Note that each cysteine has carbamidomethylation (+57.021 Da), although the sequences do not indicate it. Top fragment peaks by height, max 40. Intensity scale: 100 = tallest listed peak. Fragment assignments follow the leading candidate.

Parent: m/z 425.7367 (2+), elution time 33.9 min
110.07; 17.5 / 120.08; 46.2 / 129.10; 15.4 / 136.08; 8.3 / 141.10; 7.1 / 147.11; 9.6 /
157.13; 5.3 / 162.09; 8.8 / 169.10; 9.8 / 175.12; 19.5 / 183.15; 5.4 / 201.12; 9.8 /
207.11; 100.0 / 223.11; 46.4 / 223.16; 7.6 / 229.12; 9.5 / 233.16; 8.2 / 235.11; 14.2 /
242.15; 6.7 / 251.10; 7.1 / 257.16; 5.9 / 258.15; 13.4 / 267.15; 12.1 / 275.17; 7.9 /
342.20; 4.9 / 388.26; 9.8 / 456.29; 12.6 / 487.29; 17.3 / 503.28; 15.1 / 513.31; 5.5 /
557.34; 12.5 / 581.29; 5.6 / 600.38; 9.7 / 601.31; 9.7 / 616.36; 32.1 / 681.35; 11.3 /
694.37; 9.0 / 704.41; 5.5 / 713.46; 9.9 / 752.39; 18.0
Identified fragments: 147.11 -> y_1 +K, 275.17 -> y_2 +Q, 388.26 -> y_3 +L, 503.28 -> y_4 +D, 616.36 -> y_5 +L, 235.11 -> b_2 +SF, 129.10 -> y_1-H2O, 257.16 -> y_2-H2O, 258.15 -> y_2-NH3, 207.11 -> a_2, 201.12 -> int(LD-CO), 229.12 -> int(LD), 242.15 -> int(LQ), 342.20 -> int(LDL), 120.08 -> F immonium
Best hit: SFLDLQK (confidence 99%)
Formula: C39H63N9O12
Calculated mass: 849.4596 Da
Precursor mass error: -0.9 ppm
Matched intensity: 51%
Backbone bonds with an ion: 5 of 6
Order taken from the database: S1-F2

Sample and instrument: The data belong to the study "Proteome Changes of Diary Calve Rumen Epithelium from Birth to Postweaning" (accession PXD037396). Sample from Bos taurus. The sample: strain: Holstein; material: rumen epithelium. Proteins were subjected to digestion with trypsin. Mass spectrometer: Q Exactive HF. Fragmentation method: HCD.